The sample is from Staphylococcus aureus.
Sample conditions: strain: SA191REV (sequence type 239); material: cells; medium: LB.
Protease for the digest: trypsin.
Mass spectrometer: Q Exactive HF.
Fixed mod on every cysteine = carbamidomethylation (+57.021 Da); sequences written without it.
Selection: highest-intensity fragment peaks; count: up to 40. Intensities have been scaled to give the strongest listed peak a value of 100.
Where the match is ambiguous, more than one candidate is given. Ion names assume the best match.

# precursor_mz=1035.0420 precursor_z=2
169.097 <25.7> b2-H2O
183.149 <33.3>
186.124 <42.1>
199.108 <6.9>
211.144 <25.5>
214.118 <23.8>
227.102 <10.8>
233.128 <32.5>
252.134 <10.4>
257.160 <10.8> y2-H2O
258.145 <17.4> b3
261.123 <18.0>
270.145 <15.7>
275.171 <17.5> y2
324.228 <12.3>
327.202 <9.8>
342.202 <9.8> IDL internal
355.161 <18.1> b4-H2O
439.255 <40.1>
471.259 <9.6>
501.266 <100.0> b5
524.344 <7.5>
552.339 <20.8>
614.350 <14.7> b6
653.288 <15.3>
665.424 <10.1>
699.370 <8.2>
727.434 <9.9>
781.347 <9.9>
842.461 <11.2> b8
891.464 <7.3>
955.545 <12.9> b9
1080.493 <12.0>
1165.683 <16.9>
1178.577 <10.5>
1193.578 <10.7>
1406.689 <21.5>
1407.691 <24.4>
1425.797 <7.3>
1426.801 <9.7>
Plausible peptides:
* SVADKIDLLYETFGEIQK - 80%
* something else - 20%
Neutral mass: 2068.069 Da